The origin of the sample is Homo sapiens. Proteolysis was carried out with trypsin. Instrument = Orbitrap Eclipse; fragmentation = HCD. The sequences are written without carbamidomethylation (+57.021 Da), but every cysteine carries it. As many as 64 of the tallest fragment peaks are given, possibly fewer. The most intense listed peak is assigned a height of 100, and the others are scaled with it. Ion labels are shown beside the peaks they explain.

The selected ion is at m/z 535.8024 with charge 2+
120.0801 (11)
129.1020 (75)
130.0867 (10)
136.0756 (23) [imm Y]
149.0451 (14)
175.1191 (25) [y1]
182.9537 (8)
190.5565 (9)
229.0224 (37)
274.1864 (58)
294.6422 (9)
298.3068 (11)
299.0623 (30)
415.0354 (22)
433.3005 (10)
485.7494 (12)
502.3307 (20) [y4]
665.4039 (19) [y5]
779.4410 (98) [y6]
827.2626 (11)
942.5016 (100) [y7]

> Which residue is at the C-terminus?
R = arginine.

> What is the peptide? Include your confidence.
KYNYTLLR [0.99]

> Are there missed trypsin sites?
Cleavage was missed after K1, for a total of 1.